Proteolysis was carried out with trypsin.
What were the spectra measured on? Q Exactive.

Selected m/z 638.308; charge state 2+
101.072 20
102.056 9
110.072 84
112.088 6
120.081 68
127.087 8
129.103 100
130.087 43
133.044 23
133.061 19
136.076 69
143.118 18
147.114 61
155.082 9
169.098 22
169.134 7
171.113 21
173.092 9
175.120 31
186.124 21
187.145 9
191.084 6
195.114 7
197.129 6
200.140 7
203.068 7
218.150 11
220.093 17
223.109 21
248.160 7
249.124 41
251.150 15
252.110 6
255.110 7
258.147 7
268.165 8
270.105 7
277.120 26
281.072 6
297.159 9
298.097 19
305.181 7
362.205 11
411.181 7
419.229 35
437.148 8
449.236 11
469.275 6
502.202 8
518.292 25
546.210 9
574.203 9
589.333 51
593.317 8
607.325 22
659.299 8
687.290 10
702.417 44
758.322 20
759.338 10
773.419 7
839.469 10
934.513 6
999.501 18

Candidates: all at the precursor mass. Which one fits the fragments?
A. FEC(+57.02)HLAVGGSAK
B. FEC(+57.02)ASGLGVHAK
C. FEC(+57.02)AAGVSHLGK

Candidate A, FEC(+57.02)HLAVGGSAK.

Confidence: 0.99
Fragment assignments:
147.114: y1
218.150: y2
305.181: y3
362.205: y4
419.229: y5
518.292: y6
589.333: y7
702.417: y8
839.469: y9
999.501: y10
277.120: b2
437.148: b3
574.203: b4
687.290: b5
758.322: b6
129.103: y1-18
130.087: y1-17
200.140: y2-18
249.124: a2
546.210: a4
659.299: a5
143.118: internal AV-28
171.113: internal AV
251.150: internal HL
298.097: internal C(+57.02)H
411.181: internal C(+57.02)HL
102.056: immonium E
110.072: immonium H
120.081: immonium F
133.044: immonium C(cam)